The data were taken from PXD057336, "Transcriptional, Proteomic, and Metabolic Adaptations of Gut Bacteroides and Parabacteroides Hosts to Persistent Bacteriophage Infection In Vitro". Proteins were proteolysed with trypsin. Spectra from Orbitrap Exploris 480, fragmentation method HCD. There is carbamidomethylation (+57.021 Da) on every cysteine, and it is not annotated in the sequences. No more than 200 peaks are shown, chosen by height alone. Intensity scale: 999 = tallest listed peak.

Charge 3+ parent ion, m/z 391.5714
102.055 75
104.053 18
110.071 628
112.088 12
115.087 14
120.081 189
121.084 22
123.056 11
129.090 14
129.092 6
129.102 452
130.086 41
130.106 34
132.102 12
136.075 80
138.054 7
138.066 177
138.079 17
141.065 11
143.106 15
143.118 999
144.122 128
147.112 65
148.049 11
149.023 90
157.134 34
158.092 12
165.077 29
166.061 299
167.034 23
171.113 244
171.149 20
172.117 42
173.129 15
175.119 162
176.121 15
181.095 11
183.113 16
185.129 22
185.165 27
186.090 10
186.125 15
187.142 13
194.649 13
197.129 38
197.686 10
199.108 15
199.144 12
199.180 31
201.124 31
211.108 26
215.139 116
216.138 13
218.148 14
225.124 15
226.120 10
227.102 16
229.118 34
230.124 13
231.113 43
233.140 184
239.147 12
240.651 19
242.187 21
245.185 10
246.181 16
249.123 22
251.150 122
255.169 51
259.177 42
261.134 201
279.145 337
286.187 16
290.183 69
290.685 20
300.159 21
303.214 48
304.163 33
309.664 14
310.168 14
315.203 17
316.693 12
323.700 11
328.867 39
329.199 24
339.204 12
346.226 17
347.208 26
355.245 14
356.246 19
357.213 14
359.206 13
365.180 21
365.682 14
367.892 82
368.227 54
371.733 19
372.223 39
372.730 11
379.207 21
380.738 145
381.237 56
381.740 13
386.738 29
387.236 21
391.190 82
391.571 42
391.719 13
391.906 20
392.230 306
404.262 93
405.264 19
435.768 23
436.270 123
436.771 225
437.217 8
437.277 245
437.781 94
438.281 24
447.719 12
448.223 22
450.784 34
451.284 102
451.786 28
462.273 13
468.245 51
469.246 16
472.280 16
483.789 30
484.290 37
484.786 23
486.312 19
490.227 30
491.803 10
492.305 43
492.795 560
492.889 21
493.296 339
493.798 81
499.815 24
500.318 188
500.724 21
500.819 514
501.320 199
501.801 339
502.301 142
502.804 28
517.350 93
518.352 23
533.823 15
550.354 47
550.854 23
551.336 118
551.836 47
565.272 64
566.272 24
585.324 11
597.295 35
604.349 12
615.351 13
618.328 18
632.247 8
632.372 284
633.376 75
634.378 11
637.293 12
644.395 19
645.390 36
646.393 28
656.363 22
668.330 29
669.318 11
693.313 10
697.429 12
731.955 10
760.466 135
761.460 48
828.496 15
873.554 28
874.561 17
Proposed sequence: AVELKDLTKR
Confidence: firm, 99%
Molecular formula: C51H93N15O16
Monoisotopic mass: 1171.6925 Da
Explained intensity: 46%
Bonds covered: 9 of 9
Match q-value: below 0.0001
Protein: Proline--tRNA ligase (proS, A0A139L347)
Residues: 25-34
Protein's organism: Bacteroides intestinalis
Precursor neutral mass: 1171.692 Da
Ion assignments: {"175.119": "y1+", "303.214": "y2+", "404.262": "y3+", "517.350": "y4+", "259.177": "y4++", "632.372": "y5+", "316.693": "y5++", "760.466": "y6+", "380.738": "y6++", "873.554": "y7+", "437.277": "y7++", "501.801": "y8++", "551.336": "y9++", "367.892": "y9+++", "171.113": "b2+", "300.159": "b3+", "656.363": "b6+", "158.092": "y1-NH3+", "286.187": "y2-NH3+", "500.318": "y4-NH3+", "615.351": "y5-NH3+", "371.733": "y6-H2O++", "372.223": "y6-NH3++", "492.795": "y8-H2O++", "143.118": "a2+", "391.571": "p+++", "187.142": "internal LT-CO", "197.129": "internal LT-H2O", "201.124": "internal VE-CO", "211.108": "internal VE-H2O", "215.139": "internal LT", "229.118": "internal VE", "242.187": "internal LK", "357.213": "internal LKD", "102.055": "imm. E", "112.088": "imm. R-NH3", "144.122": "a2+ M+1", "172.117": "b2+ M+1", "176.121": "y1+ M+1", "368.227": "y9+++ M+1", "381.237": "y6++ M+1", "381.740": "y6++ M+2", "391.906": "p+++ M+1", "405.264": "y3+ M+1", "437.781": "y7++ M+1", "438.281": "y7++ M+2", "493.296": "y8-H2O++ M+1", "493.798": "y8-H2O++ M+2", "502.301": "y8++ M+1", "502.804": "y8++ M+2", "518.352": "y4+ M+1", "551.836": "y9++ M+1", "633.376": "y5+ M+1", "634.378": "y5+ M+2", "874.561": "y7+ M+1"}